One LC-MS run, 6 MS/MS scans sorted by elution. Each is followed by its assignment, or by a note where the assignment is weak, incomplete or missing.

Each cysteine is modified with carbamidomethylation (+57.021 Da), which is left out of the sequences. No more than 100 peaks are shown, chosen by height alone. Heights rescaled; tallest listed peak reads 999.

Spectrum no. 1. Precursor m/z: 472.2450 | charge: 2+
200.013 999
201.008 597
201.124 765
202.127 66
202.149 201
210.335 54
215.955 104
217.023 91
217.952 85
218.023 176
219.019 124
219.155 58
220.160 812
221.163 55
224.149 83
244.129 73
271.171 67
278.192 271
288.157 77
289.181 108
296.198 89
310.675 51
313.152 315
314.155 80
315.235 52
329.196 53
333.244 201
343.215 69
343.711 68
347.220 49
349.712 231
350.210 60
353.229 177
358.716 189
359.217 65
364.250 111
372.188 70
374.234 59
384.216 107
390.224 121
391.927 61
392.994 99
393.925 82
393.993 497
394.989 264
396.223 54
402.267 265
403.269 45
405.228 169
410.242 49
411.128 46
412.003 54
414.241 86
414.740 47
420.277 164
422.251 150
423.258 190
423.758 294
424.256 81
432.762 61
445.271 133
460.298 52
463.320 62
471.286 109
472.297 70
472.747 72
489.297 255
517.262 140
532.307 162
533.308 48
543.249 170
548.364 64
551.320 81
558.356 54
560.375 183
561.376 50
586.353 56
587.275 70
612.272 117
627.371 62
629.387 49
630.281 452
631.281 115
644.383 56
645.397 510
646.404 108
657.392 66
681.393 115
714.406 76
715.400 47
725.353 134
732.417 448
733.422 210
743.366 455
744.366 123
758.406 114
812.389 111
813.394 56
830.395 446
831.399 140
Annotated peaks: 630.281 = y5+ | 743.366 = y6+ | 372.188 = y6++ | 830.395 = y7+ | 201.124 = b2+ | 532.307 = y5-H3PO4+ | 612.272 = y5-H2O+ | 725.353 = y6-H2O+ | 732.417 = y7-H3PO4+ | 812.389 = y7-H2O+ | 296.198 = b3-H2O+ | 423.258 = precursor-H3PO4++ | 202.127 = b2+ 13C | 533.308 = y5-H3PO4+ 13C | 631.281 = y5+ 13C | 733.422 = y7-H3PO4+ 13C | 744.366 = y6+ 13C | 813.394 = y7-H2O+ 13C | 831.399 = y7+ 13C
Leading candidate: LSIQSS[+79.9663]PK[+4.0251]
Probability: 0.30
Other possibilities: something else (prob. 0.70)

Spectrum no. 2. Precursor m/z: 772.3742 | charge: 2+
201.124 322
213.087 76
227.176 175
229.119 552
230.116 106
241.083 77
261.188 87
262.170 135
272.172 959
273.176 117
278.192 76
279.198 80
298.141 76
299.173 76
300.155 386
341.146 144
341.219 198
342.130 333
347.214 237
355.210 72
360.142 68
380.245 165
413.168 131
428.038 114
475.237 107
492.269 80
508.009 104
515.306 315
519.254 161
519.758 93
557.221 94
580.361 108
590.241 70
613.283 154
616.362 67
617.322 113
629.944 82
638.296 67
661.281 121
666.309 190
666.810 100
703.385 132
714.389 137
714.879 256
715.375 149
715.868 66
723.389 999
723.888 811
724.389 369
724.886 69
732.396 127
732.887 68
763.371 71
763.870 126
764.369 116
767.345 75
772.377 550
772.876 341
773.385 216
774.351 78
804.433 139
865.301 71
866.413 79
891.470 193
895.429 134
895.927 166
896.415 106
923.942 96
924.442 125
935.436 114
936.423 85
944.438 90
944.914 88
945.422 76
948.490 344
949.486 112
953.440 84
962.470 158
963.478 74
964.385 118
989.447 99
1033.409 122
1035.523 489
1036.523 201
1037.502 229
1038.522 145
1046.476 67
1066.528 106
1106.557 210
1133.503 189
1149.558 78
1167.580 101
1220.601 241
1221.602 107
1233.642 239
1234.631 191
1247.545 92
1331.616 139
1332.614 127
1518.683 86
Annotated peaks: 279.198 = y2+ | 380.245 = y3+ | 580.361 = y5+ | 964.385 = b7+ | 261.188 = y2-H2O+ | 262.170 = y2-NH3+ | 475.237 = b4-H3PO4+ | 638.296 = b5-H3PO4+ | 767.345 = b6-H3PO4+ | 866.413 = b7-H3PO4+ | 953.440 = b8-H3PO4+ | 1033.409 = b8-H2O+ | 1066.528 = b9-H3PO4+ | 1167.580 = b10-H3PO4+ | 1247.545 = b10-H2O+ | 723.389 = precursor-H3PO4++ | 763.371 = precursor-H2O++ | 763.870 = precursor-NH3++ | 772.377 = precursor++ | 723.888 = precursor-H3PO4++ 13C | 724.389 = precursor-H3PO4++ 13C2 | 724.886 = precursor-H3PO4++ 13C3 | 764.369 = precursor-NH3++ 13C | 772.876 = precursor++ 13C | 773.385 = precursor++ 13C2
Leading candidate: NR[+6.0201]ES[+79.9663]YEVSLTQK[+4.0251]
Probability: 0.98
Formula: C55[13C]6H97[2H]4N18O26P
Calculated monoisotopic mass: 1542.7324 Da
Mass error: +0.9 ppm
Share of listed intensity explained: 30%
Protein match: OCIA domain-containing protein 1 (OCIAD1, Q9NX40)
Protein's organism: Homo sapiens
Order taken from the database: N1-V7, S8-L9, Q11-K12

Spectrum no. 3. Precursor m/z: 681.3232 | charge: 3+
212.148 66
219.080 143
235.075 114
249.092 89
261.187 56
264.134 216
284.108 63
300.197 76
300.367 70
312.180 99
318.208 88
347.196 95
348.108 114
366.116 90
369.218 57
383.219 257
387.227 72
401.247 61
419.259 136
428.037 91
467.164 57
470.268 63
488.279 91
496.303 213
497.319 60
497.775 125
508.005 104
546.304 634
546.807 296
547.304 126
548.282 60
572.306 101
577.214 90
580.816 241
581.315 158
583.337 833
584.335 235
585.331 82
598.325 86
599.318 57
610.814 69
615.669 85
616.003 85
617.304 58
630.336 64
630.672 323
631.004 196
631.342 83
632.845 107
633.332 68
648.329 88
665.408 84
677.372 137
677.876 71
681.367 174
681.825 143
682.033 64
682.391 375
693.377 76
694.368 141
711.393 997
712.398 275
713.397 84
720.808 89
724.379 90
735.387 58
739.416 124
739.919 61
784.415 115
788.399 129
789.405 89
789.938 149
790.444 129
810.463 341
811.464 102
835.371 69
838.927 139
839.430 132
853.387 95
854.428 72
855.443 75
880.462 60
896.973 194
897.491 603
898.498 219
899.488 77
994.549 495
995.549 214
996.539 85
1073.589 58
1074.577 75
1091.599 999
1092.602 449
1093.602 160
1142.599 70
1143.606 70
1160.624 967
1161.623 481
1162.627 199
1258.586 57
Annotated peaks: 312.180 = y2+ | 383.219 = y3+ | 496.303 = y4+ | 583.337 = y5+ | 711.393 = y6+ | 810.463 = y7+ | 897.491 = y8+ | 994.549 = y9+ | 497.775 = y9++ | 1091.599 = y10+ | 546.304 = y10++ | 1258.586 = y11+ | 724.379 = y13++ | 788.399 = y15++ | 838.927 = y16++ | 219.080 = b2+ | 366.116 = b3+ | 467.164 = b4+ | 693.377 = y6-H2O+ | 694.368 = y6-NH3+ | 347.196 = y6-H2O++ | 880.462 = y8-NH3+ | 1073.589 = y10-H2O+ | 1074.577 = y10-NH3+ | 1160.624 = y11-H3PO4+ | 580.816 = y11-H3PO4++ | 739.416 = y15-H3PO4++ | 789.938 = y16-H3PO4++ | 348.108 = b3-H2O+ | 577.214 = b6-H2O+ | 853.387 = b9-H3PO4+ | 617.304 = b13-H3PO4++ | 235.075 = int SM[+15.9949] | 249.092 = int M[+15.9949]T | 261.187 = int AGK[+4.0251] | 318.208 = int GAGK[+4.0251] | 546.807 = y10++ 13C | 547.304 = y10++ 13C2 | 581.315 = y11-H3PO4++ 13C | 584.335 = y5+ 13C | 712.398 = y6+ 13C | 713.397 = y6+ 13C2 | 739.919 = y15-H3PO4++ 13C | 790.444 = y16-H3PO4++ 13C | 811.464 = y7+ 13C | 839.430 = y16++ 13C | 898.498 = y8+ 13C | 995.549 = y9+ 13C | 1092.602 = y10+ 13C | 1093.602 = y10+ 13C2 | 1161.623 = y11-H3PO4+ 13C | 1162.627 = y11-H3PO4+ 13C2
Leading candidate: MSM[+15.9949]TGAGK[+4.0251]S[+79.9663]PPSVQSLAMR[+6.0201]
Probability: 0.70
Other possibilities: M[+15.9949]SMTGAGK[+4.0251]S[+79.9663]PPSVQSLAMR[+6.0201] (prob. 0.30)
Protein match: Histone-lysine N-methyltransferase EHMT2 (EHMT2, Q96KQ7)
Protein's organism: Homo sapiens

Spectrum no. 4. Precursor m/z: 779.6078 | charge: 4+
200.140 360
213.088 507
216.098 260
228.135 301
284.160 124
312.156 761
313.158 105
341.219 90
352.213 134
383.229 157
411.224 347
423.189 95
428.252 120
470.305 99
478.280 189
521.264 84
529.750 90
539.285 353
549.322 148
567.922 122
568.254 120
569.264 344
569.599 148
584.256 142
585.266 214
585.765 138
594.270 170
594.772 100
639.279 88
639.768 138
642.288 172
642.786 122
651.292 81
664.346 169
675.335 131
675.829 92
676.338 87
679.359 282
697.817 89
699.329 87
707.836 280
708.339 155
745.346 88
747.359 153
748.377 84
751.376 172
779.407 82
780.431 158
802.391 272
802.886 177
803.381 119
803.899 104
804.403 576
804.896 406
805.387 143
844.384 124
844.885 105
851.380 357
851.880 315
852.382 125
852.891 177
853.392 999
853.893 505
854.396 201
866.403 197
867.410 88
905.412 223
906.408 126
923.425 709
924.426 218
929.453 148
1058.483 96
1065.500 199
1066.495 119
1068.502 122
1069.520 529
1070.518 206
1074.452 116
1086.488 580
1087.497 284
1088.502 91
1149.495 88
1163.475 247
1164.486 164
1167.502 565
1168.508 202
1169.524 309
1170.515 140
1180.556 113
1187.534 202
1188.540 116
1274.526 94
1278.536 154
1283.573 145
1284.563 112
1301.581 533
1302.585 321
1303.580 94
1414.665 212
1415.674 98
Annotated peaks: 1163.475 = y10+ | 745.346 = y13++ | 851.380 = y15++ | 567.922 = y15+++ | 228.135 = b2+ | 341.219 = b3+ | 478.280 = b4+ | 549.322 = b5+ | 664.346 = b6+ | 751.376 = b7+ | 866.403 = b8+ | 923.425 = b9+ | 1086.488 = b10+ | 1187.534 = b11+ | 594.270 = b11++ | 1301.581 = b12+ | 651.292 = b12++ | 1414.665 = b13+ | 707.836 = b13++ | 1065.500 = y10-H3PO4+ | 802.391 = y15-H3PO4++ | 905.412 = b9-H2O+ | 1169.524 = b11-H2O+ | 585.266 = b11-H2O++ | 1283.573 = b12-H2O+ | 642.288 = b12-H2O++ | 699.329 = b13-NH3++ | 747.359 = b14-H2O++ | 200.140 = a2+ | 213.088 = int PD | 216.098 = int TN | 312.156 = int PDV | 411.224 = int PDVV | 539.285 = int PDVVQ | 313.158 = int PDV 13C | 568.254 = y15+++ 13C | 585.765 = b11-H2O++ 13C | 594.772 = b11++ 13C | 642.786 = b12-H2O++ 13C | 708.339 = b13++ 13C | 802.886 = y15-H3PO4++ 13C | 803.381 = y15-H3PO4++ 13C2 | 851.880 = y15++ 13C | 852.382 = y15++ 13C2 | 852.891 = y15++ 13C3 | 867.410 = b8+ 13C | 906.408 = b9-H2O+ 13C | 924.426 = b9+ 13C | 1066.495 = y10-H3PO4+ 13C | 1087.497 = b10+ 13C | 1088.502 = b10+ 13C2 | 1164.486 = y10+ 13C | 1188.540 = b11+ 13C | 1302.585 = b12+ 13C | 1303.580 = b12+ 13C2 | 1415.674 = b13+ 13C
Leading candidate: NLLHADSN[+0.9840]GYTNLPDVVQPSHSPT[+79.9663]ENSK
Probability: 0.80
Other possibilities: something else (prob. 0.20)

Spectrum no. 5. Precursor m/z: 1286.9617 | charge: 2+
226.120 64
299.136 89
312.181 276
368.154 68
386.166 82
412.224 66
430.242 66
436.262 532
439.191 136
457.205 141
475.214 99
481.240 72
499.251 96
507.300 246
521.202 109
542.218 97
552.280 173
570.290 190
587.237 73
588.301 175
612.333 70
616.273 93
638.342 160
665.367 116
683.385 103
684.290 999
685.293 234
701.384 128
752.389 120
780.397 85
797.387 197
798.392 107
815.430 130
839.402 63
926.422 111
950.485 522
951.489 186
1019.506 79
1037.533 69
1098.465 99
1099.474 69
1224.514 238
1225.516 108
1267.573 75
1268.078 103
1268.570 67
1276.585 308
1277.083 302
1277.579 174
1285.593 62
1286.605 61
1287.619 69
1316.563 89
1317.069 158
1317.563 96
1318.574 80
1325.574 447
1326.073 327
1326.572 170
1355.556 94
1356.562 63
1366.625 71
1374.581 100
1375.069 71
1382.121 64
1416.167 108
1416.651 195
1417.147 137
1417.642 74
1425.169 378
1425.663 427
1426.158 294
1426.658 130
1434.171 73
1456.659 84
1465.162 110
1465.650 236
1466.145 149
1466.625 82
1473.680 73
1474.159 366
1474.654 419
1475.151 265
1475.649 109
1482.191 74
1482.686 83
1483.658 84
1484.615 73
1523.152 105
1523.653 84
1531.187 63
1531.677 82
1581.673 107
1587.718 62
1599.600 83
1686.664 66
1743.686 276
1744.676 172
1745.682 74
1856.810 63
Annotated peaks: 312.181 = y2+ | 587.237 = y4+ | 684.290 = y5+ | 797.387 = y6+ | 926.422 = y7+ | 1098.465 = y9+ | 1224.514 = y11-H3PO4+ | 1355.556 = y12-H3PO4+ | 1484.615 = y13-H3PO4+ | 1599.600 = y14-H3PO4+ | 1686.664 = y15-H3PO4+ | 1743.686 = y16-H3PO4+ | 521.202 = b5-H3PO4+ | 685.293 = y5+ 13C | 798.392 = y6+ 13C | 1099.474 = y9+ 13C | 1225.516 = y11-H3PO4+ 13C | 1356.562 = y12-H3PO4+ 13C | 1744.676 = y16-H3PO4+ 13C | 1745.682 = y16-H3PO4+ 13C2
Leading candidate: S[+79.9663]NSSYLGSDEMGS[+79.9663]GDELPCDMR[+6.0201]
Probability: 0.70
Other possibilities: SNSS[+79.9663]YLGSDEMGS[+79.9663]GDELPCDMR[+6.0201] (prob. 0.15); SNS[+79.9663]SYLGSDEMGS[+79.9663]GDELPCDMR[+6.0201] (prob. 0.10)
Protein match: Phosphatidylinositol 3,4,5-trisphosphate-dependent Rac exchanger 1 protein (PREX1, Q8TCU6)
Protein's organism: Homo sapiens

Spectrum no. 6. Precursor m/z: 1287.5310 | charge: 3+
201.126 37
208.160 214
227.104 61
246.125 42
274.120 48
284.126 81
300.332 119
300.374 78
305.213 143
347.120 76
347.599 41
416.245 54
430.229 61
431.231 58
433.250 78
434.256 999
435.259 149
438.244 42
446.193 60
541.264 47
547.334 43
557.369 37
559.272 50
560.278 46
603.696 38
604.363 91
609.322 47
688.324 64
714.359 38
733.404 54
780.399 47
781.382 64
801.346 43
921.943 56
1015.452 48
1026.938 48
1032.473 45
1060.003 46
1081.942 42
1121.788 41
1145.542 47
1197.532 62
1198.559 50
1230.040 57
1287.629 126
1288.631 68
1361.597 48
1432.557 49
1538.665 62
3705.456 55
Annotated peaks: 208.160 = y2+ | 434.256 = y4+ | 547.334 = y5+ | 604.363 = y6+ | 733.404 = y7+ | 347.120 = b4+ | 446.193 = b5+ | 559.272 = b6+ | 688.324 = b7+ | 1197.532 = b11+ | 416.245 = y4-H2O+ | 541.264 = b6-H2O+ | 1032.473 = b10-H2O+ | 227.104 = int PE | 284.126 = int PEG | 435.259 = y4+ 13C
Leading candidate: SSGDVLETFNFLENADDS[+79.9663]DEDEENDM[+15.9949]IEGIPEGK[+4.0251]
Probability: 0.75
Other possibilities: SSGDVLET[+79.9663]FNFLENADDSDEDEENDM[+15.9949]IEGIPEGK[+4.0251] (prob. 0.15)
Protein match: Striatin-3 (STRN3, Q13033)
Protein's organism: Homo sapiens

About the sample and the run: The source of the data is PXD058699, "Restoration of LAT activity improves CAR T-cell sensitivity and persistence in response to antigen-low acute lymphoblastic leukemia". Sample species: Homo sapiens. The study asks why CD22BBz CAR T-cells respond poorly to antigen-low leukemia, using SILAC phosphoproteomics. CD22BBz CAR Jurkat cells were co-incubated for 15 minutes with NALM6 cells expressing wild-type or low CD22. Heavy and light CAR-Jurkat cells were mixed per replicate, with label-flip in two of four replicates. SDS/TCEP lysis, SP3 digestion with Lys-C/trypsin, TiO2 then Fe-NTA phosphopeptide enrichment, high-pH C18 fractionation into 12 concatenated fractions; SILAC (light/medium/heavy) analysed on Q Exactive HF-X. The digestion used trypsin. Acquired on Q Exactive HF-X with HCD.